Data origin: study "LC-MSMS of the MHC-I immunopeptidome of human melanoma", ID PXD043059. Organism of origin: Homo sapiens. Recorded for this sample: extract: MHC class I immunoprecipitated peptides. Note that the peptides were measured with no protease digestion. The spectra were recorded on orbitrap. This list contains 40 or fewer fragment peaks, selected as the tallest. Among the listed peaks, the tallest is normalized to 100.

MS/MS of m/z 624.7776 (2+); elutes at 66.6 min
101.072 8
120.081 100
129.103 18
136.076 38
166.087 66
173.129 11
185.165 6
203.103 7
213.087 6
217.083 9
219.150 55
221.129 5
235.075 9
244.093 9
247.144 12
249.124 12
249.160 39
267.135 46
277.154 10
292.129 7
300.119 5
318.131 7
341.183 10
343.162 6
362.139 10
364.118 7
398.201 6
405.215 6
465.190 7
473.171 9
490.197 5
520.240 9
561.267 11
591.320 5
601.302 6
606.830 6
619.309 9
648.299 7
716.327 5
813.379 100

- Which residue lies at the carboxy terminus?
  That is phenylalanine (F).

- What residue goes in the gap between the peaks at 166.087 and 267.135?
  Observed 101.048, residue mass 101.048, matched to threonine (T).

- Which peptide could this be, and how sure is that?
  LYQDVM[Oxidation]SETF 0.99

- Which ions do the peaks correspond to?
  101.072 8 immonium Q
120.081 100 immonium F
129.103 18 unknown
136.076 38 immonium Y
166.087 66 y_1
173.129 11 unknown
185.165 6 unknown
203.103 7 unknown
213.087 6 unknown
217.083 9 int. SE
219.150 55 unknown
221.129 5 unknown
235.075 9 int. M[Oxidation]S
244.093 9 int. QD
247.144 12 unknown
249.124 12 y_2-18
249.160 39 a_2
267.135 46 y_2
277.154 10 b_2
292.129 7 int. YQ
300.119 5 int. SET-18
318.131 7 int. SET
341.183 10 unknown
343.162 6 int. QDV
362.139 10 int. DVM[Oxidation]
364.118 7 int. M[Oxidation]SE
398.201 6 unknown
405.215 6 b_3
465.190 7 unknown
473.171 9 unknown
490.197 5 int. QDVM[Oxidation]
520.240 9 b_4
561.267 11 unknown
591.320 5 unknown
601.302 6 b_5-18
606.830 6 unknown
619.309 9 b_5
648.299 7 unknown
716.327 5 unknown
813.379 100 unknown

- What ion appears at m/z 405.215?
  That peak, m/z 405.215, is b_3: the first 3 residues (LYQ), charge 1+.

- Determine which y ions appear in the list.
  y1 and y2.